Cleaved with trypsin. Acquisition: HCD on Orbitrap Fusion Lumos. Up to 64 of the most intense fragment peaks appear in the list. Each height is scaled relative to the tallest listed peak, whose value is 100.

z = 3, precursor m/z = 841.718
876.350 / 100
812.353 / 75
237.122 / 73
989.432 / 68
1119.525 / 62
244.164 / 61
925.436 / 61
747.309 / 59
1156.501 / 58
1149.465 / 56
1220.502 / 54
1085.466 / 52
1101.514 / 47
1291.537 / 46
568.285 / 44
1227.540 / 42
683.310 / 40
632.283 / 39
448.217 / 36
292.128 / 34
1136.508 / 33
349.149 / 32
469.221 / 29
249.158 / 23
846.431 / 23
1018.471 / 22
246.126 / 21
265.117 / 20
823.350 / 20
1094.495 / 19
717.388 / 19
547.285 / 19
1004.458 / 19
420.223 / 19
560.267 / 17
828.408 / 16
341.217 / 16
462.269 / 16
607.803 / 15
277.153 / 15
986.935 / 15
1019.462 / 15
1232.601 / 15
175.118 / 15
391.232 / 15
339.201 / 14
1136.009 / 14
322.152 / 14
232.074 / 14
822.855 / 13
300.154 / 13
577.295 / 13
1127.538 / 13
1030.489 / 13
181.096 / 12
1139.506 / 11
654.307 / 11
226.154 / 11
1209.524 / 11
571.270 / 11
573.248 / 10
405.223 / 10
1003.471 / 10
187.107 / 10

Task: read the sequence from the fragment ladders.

Neutral precursor mass: 2522.132 Da, from m/z 841.718 at charge 3+.

y ladder, read from the C-terminal end, beginning with water plus a proton (19.018):
y1 175.118: +156.100 = R
y2 322.152: +147.034 = M(+15.99)
y3 469.221: +147.069 = F
y4 632.283: +163.062 = Y
y5 747.309: +115.026 = D
y6 876.350: +129.041 = E
y7 989.432: +113.082 = L/I
y8 1149.465: +160.033 = C(+57.02)
y9 1220.502: +71.037 = A
y10 1291.537: +71.035 = A
Whole peptide (MH+) minus the last y ion: 1231.60 = an unassigned stretch

With a proton (1.007) as the starting point, the b ladder from the N-terminus reads:
b2 292.128: +291.121 = a gap that fits Q + Y (order open)
b3 349.149: +57.021 = G
b4 448.217: +99.068 = V
b5 547.285: +99.068 = V
b7 717.388: +170.103 = a gap that fits A + V, or G + L/I (order open)
b8 846.431: +129.043 = E
b10 1018.471: +172.040 = a gap that fits D + G (order open)
b11 1119.525: +101.054 = T
b12 1232.601: +113.076 = L/I

That gives <291.121>GVV<170.103>E<172.040>TLAAC(+57.02)LEDYFM(+15.99)R; these steps do not settle the rest. L stands for leucine or isoleucine, which have the same mass.

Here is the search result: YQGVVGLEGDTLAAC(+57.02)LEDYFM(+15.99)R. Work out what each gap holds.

Gap 291.121 -> YQ (291.122)
Gap 170.103 -> GL (170.106)
Gap 172.040 -> GD (172.048)
Its calculated mass is 2522.146 Da, and the precursor gives 2522.132.

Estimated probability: 99%
Labelled peaks: 175.12 (y1), 322.15 (y2), 469.22 (y3), 632.28 (y4), 747.31 (y5), 876.35 (y6), 989.43 (y7), 1149.47 (y8), 1220.50 (y9), 1291.54 (y10), 292.13 (b2), 349.15 (b3), 448.22 (b4), 547.29 (b5), 717.39 (b7), 846.43 (b8), 1018.47 (b10), 1119.53 (b11), 1232.60 (b12), 405.22 (y3-CH4SO), 568.29 (y4-CH4SO), 683.31 (y5-CH4SO), 812.35 (y6-CH4SO), 925.44 (y7-CH4SO), 1085.47 (y8-CH4SO), 1156.50 (y9-CH4SO), 1227.54 (y10-CH4SO), 1101.51 (b11-H2O), 420.22 (a4), 232.07 (internal AC(+57.02)), 300.15 (internal GLE)